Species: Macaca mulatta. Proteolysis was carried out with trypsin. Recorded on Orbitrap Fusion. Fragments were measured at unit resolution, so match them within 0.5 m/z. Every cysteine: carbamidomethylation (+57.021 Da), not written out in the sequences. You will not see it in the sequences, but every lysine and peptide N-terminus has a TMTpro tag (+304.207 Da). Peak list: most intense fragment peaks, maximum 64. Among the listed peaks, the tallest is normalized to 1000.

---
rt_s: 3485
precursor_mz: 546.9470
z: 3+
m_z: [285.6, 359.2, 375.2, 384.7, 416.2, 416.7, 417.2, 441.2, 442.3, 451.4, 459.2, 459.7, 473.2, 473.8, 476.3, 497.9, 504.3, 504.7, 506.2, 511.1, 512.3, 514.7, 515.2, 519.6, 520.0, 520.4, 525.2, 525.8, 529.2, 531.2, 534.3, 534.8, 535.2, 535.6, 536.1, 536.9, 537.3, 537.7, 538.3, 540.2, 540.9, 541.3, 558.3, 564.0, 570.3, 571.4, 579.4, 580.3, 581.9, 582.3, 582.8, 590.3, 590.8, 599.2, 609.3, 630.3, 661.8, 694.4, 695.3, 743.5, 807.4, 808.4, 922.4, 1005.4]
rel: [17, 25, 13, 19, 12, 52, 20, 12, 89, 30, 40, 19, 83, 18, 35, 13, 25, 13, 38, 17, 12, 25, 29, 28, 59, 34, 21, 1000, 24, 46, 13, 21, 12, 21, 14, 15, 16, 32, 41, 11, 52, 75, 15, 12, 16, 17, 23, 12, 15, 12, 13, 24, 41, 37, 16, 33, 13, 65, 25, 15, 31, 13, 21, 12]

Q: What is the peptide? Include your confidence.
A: HQM[Oxidation]DLM[Oxidation]ATLSR, 99%

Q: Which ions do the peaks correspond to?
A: 442.3 = b1 | 473.2 = b5++ | 694.4 = y6 | 599.2 = y10++ | 476.3 = y4 | 807.4 = y7 | 359.2 = b3++ | 695.3 = y6 iso1 | 922.4 = y8 | 808.4 = y7 iso1